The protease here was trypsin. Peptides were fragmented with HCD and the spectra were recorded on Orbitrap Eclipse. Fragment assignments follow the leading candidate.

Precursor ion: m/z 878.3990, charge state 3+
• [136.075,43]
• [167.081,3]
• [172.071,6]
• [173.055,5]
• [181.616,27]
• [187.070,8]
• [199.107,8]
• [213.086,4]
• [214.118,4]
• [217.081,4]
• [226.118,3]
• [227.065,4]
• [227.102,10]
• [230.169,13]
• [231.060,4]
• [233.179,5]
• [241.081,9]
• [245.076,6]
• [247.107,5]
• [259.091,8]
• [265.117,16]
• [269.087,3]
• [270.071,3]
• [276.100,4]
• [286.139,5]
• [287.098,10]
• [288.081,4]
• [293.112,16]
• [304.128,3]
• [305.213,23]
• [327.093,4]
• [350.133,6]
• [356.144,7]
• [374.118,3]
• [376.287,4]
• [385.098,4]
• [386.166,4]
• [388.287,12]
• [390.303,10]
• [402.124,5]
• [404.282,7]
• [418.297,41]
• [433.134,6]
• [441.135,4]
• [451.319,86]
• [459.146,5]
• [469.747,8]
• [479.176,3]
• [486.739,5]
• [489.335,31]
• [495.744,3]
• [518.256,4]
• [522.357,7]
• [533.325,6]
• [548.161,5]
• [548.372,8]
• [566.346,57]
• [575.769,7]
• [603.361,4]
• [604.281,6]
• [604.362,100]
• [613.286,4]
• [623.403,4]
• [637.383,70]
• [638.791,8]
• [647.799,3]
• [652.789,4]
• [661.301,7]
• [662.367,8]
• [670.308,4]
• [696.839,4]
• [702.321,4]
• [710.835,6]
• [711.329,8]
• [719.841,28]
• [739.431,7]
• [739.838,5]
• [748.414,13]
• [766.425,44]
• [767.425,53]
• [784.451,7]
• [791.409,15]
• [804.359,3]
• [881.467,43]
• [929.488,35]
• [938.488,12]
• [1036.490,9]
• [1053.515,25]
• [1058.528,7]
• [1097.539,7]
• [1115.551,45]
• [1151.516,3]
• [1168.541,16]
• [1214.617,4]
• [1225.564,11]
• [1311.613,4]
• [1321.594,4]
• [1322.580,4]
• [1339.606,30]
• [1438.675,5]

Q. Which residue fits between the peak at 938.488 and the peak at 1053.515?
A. A difference of 115.027 is observed; it matches aspartate (D), residue mass 115.027.

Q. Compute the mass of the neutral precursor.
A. 2632.175 Da, i.e. (m/z − 1.00728) × 3.

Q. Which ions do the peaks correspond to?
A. immonium Y = 136.075; internal NG = 172.071; internal GD = 173.055; internal AD = 187.070; internal NV = 214.118; internal DD = 231.060; internal VGE = 286.139; internal NGD = 287.098; internal GDD = 288.081; cleaved tag = 305.213; internal ADY = 350.133; internal DGNV = 386.166; a1 = 390.303; internal NGDD = 402.124; b1 = 418.297; y1 = 451.319; b2 = 489.335; y2 = 566.346; b3 = 604.362; y3 = 637.383; y8-H2O++ = 638.791; y8++ = 647.799; a4 = 739.431; y4-H2O = 748.414; y4 = 766.425; b4 = 767.425; b5 = 881.467; b6 = 938.488; b7-NH3 = 1036.490; b7 = 1053.515; b8-NH3 = 1151.516; b8 = 1168.541; b9 = 1225.564; a10 = 1311.613; b10-H2O = 1321.594; b10-NH3 = 1322.580; b10 = 1339.606; b11 = 1438.675

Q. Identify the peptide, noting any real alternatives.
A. [+304.2071]-LADYNGDDGNVGEY[+79.9663]EADK[+304.2071], secure

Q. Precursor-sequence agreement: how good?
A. The calculated m/z comes out at 878.4015, for an error of -2.9 ppm.

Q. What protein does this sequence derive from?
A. Protein GOLM2 (GOLM2, Q6P4E1), residues 376 to 393.